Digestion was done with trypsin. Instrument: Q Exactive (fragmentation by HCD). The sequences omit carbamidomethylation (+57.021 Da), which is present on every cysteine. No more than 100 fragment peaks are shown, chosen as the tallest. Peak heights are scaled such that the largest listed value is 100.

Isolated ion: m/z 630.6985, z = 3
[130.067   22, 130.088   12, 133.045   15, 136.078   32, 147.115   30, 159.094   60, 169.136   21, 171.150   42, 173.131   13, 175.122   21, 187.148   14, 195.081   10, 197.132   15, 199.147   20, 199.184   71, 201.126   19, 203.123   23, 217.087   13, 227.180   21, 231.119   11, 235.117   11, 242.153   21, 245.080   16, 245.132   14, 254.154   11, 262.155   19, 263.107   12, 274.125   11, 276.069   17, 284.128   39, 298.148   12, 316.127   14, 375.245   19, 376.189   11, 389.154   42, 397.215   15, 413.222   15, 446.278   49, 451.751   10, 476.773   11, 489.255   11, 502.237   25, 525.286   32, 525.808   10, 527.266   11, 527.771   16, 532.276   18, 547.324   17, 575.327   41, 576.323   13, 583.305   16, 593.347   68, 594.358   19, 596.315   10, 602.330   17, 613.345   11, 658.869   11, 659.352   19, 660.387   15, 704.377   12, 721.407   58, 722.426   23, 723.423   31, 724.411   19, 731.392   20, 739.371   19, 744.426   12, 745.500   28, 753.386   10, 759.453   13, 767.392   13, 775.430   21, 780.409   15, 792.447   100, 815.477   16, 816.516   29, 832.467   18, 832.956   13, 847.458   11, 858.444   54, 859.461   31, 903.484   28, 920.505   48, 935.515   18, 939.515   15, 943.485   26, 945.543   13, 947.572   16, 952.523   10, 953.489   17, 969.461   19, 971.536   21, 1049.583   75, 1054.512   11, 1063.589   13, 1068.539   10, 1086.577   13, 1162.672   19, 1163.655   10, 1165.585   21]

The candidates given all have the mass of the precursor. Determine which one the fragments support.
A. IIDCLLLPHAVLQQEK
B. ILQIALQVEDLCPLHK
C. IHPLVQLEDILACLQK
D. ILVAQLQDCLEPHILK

A, peptide IIDCLLLPHAVLQQEK. Number of matched b and y ions: 11 for A, 2 for B, 1 for C and 3 for D.

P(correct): 0.99
Peak assignments: {"y2-NH3++": 130.067, "y1-NH3": 130.088, "imm. C(cam)": 133.045, "y1": 147.115, "a2": 199.184, "b2": 227.180, "y8++": 476.773, "b4": 502.237, "y9++": 525.286, "y4": 532.276, "y6": 744.426, "y7": 815.477, "y14++": 832.467, "y8-NH3": 935.515, "prec++": 945.543, "y8": 952.523, "y9": 1049.583, "y10": 1162.672}
Probably mixed in: AKDFLPADIQAQFAISR, charge 3, m/z 631.02; its peaks: y1 175.122, y2 262.155, y4 446.278, b5 575.327, y5 593.347, y6 721.407, y7 792.447, b8 858.444, y8 920.505